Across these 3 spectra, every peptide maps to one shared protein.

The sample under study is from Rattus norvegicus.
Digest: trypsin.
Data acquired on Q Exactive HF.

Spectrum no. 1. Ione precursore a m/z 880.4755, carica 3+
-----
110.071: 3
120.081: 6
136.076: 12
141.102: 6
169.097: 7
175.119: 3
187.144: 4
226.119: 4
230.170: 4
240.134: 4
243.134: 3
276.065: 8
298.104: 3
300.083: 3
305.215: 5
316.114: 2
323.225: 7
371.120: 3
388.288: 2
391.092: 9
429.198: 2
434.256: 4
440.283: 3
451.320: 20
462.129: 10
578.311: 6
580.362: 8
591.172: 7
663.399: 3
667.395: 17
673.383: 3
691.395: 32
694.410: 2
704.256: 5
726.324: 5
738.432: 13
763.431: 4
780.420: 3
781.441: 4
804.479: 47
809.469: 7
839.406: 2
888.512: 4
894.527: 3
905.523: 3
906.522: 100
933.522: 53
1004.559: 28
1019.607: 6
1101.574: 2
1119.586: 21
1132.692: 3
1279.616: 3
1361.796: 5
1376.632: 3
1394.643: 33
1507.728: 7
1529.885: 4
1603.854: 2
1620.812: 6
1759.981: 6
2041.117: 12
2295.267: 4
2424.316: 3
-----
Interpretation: [+304.2071]-EGSILEADC[+57.0215]DILIPAASEK[+304.2071] (confidence 0.99)
Marked peaks: 451.320 = y1, 580.362 = y2, 667.395 = y3, 738.432 = y4, 809.469 = y5, 906.522 = y6, 1019.607 = y7, 1132.692 = y8, 434.256 = b1, 578.311 = b3, 691.395 = b4, 804.479 = b5, 933.522 = b6, 1004.559 = b7, 1119.586 = b8, 1279.616 = b9, 1394.643 = b10, 1507.728 = b11, 1620.812 = b12, 888.512 = y6-18, 673.383 = b4-18, 1101.574 = b8-18, 1376.632 = b10-18, 663.399 = a4, 905.523 = a6, 141.102 = internal-PA-28, 169.097 = internal-PA, 240.134 = internal-PAA, 243.134 = internal-LE, 276.065 = internal-DC[+57.0215], 298.104 = internal-EAD-18, 316.114 = internal-EAD, 391.092 = internal-DC[+57.0215]D, 429.198 = internal-LEAD, 462.129 = internal-ADC[+57.0215]D, 305.215 = cleaved tag

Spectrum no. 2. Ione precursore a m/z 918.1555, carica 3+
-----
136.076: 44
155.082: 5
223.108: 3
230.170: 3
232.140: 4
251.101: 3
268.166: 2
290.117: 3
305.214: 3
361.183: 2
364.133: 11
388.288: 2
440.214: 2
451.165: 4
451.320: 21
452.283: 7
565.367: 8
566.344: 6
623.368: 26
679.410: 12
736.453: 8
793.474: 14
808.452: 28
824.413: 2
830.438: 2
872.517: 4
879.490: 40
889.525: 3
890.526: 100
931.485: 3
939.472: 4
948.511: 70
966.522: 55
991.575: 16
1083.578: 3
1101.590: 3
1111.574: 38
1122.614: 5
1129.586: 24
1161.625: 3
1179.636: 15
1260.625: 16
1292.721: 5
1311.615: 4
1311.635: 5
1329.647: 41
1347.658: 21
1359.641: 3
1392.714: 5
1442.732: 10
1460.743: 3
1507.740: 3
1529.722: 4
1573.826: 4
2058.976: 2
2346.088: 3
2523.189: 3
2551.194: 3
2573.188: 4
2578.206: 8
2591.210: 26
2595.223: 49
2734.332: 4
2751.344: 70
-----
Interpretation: [+304.2071]-FINEASYMSILGMTPGLGDK[+304.2071] (confidence 0.99)
Marked peaks: 451.320 = y1, 566.344 = y2, 623.368 = y3, 736.453 = y4, 793.474 = y5, 890.526 = y6, 991.575 = y7, 1122.614 = y8, 1179.636 = y9, 1292.721 = y10, 452.283 = b1, 565.367 = b2, 679.410 = b3, 808.452 = b4, 879.490 = b5, 966.522 = b6, 1129.586 = b7, 1260.625 = b8, 1347.658 = b9, 1460.743 = b10, 1573.826 = b11, 872.517 = y6-18, 1161.625 = y9-18, 948.511 = b6-18, 1111.574 = b7-18, 1329.647 = b9-18, 1442.732 = b10-18, 1101.590 = a7, 155.082 = internal-PG, 223.108 = internal-SY-28, 251.101 = internal-SY, 268.166 = internal-PGL, 290.117 = internal-GMT, 440.214 = internal-PGLGD, 136.076 = Y immonium, 305.214 = cleaved tag

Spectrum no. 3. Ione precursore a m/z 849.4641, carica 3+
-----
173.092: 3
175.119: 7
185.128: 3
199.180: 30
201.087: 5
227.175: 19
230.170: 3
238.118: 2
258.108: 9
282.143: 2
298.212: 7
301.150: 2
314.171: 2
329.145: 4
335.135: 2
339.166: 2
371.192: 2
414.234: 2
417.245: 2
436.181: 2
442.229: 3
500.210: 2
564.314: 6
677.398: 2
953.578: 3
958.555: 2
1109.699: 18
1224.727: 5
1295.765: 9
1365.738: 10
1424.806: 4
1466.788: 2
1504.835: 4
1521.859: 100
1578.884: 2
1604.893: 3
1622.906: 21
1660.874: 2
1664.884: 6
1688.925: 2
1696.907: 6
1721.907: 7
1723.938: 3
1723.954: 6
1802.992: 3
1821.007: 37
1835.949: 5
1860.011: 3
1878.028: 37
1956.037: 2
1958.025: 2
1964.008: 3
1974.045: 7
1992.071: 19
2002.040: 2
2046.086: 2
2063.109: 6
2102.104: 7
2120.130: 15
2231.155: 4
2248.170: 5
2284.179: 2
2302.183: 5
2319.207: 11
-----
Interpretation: IIAEGANGPTTPEADK[+304.2071]IFLER (confidence 0.99)
Marked peaks: 175.119 = y1, 417.245 = y3, 564.314 = y4, 677.398 = y5, 1109.699 = y6, 1224.727 = y7, 1295.765 = y8, 1424.806 = y9, 1521.859 = y10, 1622.906 = y11, 1723.954 = y12, 1821.007 = y13, 1878.028 = y14, 1992.071 = y15, 2063.109 = y16, 2120.130 = y17, 227.175 = b2, 298.212 = b3, 1504.835 = y10-17, 1604.893 = y11-18, 1802.992 = y13-18, 1860.011 = y14-18, 1974.045 = y15-18, 2046.086 = y16-17, 2102.104 = y17-18, 2231.155 = y18-18, 2302.183 = y19-18, 199.180 = a2, 173.092 = internal-AE-28, 185.128 = internal-IA, 201.087 = internal-AE, 258.108 = internal-AEG, 314.171 = internal-IAE, 329.145 = internal-AEGA, 371.192 = internal-IAEG, 958.555 = internal-PEADK[+304.2071]I

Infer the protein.
Glutamate dehydrogenase 1, mitochondrial (Glud1, P10860).

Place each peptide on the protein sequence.
FINEASYMSILGMTPGLGDK (283-302), EGSILEADCDILIPAASEK (368-386), IIAEGANGPTTPEADKIFLER (400-420).

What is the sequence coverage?
They cover 60 of 558 residues (11%).